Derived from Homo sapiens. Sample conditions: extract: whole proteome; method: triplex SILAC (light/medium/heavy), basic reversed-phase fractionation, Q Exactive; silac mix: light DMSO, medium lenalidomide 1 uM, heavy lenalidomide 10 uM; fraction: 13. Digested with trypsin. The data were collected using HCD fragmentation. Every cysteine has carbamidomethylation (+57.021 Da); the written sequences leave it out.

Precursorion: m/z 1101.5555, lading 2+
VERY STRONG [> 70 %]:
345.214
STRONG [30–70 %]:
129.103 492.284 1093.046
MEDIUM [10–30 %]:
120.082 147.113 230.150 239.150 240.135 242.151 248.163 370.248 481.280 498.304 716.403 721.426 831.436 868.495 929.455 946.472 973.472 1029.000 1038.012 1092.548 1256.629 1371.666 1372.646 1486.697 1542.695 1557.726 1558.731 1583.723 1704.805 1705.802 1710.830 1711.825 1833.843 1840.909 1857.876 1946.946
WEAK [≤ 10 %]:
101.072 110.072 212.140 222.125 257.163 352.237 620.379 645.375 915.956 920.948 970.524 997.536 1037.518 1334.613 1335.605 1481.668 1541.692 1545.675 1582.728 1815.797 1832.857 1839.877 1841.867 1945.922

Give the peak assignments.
{"immonium Q": 101.072, "immonium F": 120.082, "y1-H2O": 129.103, "y1": 147.113, "y2-H2O": 230.150, "b2-H2O": 239.150, "b2-NH3": 240.135, "internal QI": 242.151, "y2": 248.163, "b2": 257.163, "y3": 345.214, "b3-H2O": 352.237, "b3": 370.248, "b4-NH3": 481.280, "y4": 492.284, "b4": 498.304, "y5": 620.379, "b5": 645.375, "b6": 716.403, "y6": 721.426, "b7": 831.436, "y7": 868.495, "b15-NH3^2": 920.948, "b15^2": 929.455, "b8": 946.472, "y16^2": 973.472, "y8": 997.536, "y17-NH3^2": 1029.000, "y17^2": 1037.518, "y17^2 M+1": 1038.012, "parent-H2O^2": 1092.548, "parent-NH3^2": 1093.046, "y10": 1256.629, "b11": 1334.613, "b11 M+1": 1335.605, "y11": 1371.666, "b12": 1481.668, "y12": 1486.697, "y13": 1557.726, "y13 M+1": 1558.731, "b13": 1582.728, "b13 M+1": 1583.723, "y14": 1704.805, "y14 M+1": 1705.802, "b14": 1710.830, "b14 M+1": 1711.825, "y15": 1832.857, "b15-H2O": 1839.877, "b15": 1857.876, "y16": 1945.922}

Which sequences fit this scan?
#1 KQIQFADDMQEFTKFPTK | 99%

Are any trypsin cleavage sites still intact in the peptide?
2 (after K1 and K14).

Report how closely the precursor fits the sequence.
The theoretical value, m/z 1101.5486, yields a relative error of +6.2 ppm.

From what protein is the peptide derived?
S-adenosylhomocysteine hydrolase-like protein 1 (AHCYL1, O43865), residues 40 to 57.